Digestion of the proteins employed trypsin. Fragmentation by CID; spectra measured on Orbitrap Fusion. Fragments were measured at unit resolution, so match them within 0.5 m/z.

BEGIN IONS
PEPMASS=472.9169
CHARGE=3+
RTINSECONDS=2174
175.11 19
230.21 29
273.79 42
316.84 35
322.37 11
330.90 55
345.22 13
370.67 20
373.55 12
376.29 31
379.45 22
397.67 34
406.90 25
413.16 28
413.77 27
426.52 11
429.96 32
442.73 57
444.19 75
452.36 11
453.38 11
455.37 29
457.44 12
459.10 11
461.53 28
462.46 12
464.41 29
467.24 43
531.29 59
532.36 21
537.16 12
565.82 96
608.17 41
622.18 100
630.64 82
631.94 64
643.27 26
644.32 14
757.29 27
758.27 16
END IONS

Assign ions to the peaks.
175.11 → y1+ +R
345.22 → y3+ +GL
531.29 → y4+ +W
273.79 → b2++ +(+229.16)-C(+57.02)R
444.19 → b5++ +NPE
537.16 → b6++ +W
622.18 → b8++ +GL
330.90 → y5++ or b3++
379.45 → y6++ or b4++
643.27 → b3-NH3+ or y5-NH3+
757.29 → y6+ or b4+
467.24 → prec-H2O+++
532.36 → y4+ isotope

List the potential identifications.
(+229.16)-C(+57.02)RNPEWGLR - 99%